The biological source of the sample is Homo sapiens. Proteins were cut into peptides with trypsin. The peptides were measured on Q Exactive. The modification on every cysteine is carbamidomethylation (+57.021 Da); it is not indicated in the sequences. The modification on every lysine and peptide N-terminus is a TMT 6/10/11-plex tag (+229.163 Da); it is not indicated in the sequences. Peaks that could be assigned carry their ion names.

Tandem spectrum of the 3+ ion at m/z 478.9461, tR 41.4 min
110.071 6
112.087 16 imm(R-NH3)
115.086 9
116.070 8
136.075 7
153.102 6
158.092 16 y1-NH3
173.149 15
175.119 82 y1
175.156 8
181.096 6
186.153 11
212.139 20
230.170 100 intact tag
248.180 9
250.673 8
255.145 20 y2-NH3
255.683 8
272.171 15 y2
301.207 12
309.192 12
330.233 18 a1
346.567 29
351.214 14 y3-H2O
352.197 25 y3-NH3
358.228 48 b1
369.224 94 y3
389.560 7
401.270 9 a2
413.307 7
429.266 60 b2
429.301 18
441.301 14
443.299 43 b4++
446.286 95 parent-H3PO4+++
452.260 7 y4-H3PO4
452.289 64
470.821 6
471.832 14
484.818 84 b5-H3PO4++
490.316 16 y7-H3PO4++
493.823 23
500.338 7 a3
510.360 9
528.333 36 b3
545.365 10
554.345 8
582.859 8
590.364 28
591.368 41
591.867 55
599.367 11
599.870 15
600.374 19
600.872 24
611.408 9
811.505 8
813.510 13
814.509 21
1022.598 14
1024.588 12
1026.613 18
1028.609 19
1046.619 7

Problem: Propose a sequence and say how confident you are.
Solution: QAVKT(ph)PPR
Chance of being right: 0.99

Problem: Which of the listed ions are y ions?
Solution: y1, y2 and y3.

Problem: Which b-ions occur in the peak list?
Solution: b1, b2, b3 and b4.

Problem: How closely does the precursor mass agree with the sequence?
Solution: The deviation from the calculated m/z of 478.9460 is +0.2 ppm.

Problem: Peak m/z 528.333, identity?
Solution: Assignment for m/z 528.333: b3, i.e. the first 3 residues (QAV), charge 1+.